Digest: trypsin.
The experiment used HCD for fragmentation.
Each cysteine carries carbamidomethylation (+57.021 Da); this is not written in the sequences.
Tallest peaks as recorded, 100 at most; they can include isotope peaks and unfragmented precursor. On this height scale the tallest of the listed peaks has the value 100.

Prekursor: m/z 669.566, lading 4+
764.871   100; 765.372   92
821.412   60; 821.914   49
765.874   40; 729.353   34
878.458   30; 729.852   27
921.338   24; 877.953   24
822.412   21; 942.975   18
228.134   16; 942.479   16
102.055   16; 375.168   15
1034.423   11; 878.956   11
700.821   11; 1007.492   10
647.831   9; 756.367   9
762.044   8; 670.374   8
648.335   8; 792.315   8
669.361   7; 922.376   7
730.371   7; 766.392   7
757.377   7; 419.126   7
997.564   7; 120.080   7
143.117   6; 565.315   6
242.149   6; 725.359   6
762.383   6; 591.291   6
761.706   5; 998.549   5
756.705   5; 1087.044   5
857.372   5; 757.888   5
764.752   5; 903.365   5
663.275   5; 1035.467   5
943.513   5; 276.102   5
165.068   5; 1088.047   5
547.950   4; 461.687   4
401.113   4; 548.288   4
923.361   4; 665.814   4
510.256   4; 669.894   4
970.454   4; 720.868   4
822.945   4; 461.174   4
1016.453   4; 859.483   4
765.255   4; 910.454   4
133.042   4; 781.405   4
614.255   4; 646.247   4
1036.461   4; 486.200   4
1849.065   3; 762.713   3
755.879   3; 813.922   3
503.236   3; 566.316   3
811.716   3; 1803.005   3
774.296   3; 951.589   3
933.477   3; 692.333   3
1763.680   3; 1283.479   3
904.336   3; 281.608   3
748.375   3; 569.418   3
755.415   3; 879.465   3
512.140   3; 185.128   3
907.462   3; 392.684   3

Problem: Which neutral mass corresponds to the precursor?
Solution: 2674.235 Da, calculated as (m/z − 1.00728) × 4.

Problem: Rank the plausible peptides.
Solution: GGLM[Oxidation]QCEELIAYLRDESEFRDK
Confidence: 99%

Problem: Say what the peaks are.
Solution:
imm(E)	102.055
imm(F)	120.080
imm(C(cam))	133.042
internal-IA	185.128
b3	228.134
internal-M[Oxidation]Q	276.102
b4	375.168
internal-CEE-H2O	401.113
internal-CEE	419.126
b5-NH3	486.200
b5	503.236
y12+++	510.256
y13+++	547.950
y13+++ isotope	548.288
y4	565.315
y4 isotope	566.316
y9++	591.291
y10++	647.831
y10++ isotope	648.335
y11++	729.353
y11++ isotope	729.852
y12-H2O++	755.879
y12-NH3++	756.367
y12++	764.871
y12++ isotope	765.372
y12++ 2nd isotope	765.874
b7-H2O	774.296
b7	792.315
y13++	821.412
y13++ isotope	821.914
y13++ 2nd isotope	822.412
y14++	877.953
y14++ isotope	878.458
y14++ 2nd isotope	878.956
b8	921.338
y15-H2O++	933.477
y15++	942.479
y15++ isotope	942.975
b9	1034.423

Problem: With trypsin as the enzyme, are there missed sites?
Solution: Count: 2. Location: after R14 and R20.

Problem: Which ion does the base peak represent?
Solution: Ion: y12++. m/z: 764.871. Corresponds to the last 12 residues (AYLRDESEFRDK), charge 2+.

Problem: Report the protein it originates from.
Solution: Integrin alpha-V (ITGAV, P06756), residues 560 to 581.